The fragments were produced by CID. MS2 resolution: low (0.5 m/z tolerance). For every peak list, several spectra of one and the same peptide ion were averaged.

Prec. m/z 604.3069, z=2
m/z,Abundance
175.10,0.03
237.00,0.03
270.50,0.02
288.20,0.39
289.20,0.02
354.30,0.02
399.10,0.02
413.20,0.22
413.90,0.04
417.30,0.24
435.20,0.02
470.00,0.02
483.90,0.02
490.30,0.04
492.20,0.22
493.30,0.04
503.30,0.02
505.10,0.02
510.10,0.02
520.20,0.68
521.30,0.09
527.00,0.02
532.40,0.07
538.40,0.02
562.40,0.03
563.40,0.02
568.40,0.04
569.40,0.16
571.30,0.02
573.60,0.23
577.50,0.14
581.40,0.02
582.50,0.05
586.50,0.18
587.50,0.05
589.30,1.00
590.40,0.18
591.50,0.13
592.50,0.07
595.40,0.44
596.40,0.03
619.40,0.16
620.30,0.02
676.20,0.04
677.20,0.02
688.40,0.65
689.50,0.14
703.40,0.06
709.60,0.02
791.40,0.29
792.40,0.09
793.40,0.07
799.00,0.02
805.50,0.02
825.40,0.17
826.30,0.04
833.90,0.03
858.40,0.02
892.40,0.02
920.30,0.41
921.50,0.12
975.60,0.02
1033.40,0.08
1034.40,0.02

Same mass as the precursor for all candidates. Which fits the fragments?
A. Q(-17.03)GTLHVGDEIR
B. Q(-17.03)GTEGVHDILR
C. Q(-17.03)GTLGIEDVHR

A.

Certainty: 0.99
What each peak is: 589.30 y5, 520.20 b5 or y9 2+, 688.40 y6, 595.40 parent-H2O 2+, 920.30 b9, 288.20 y2, 791.40 b8, 417.30 y3, 413.20 y7 2+, 590.40 y5 13C, 825.40 y7, 619.40 b6, 689.50 y6 13C, 792.40 b8 13C, 1033.40 b10, 532.40 y4, 676.20 b7, 826.30 y7 13C, 175.10 y1, 571.30 y5-H2O, 470.00 y8 2+, 1034.40 b10 13C, 677.20 b7 13C, 620.30 b6 13C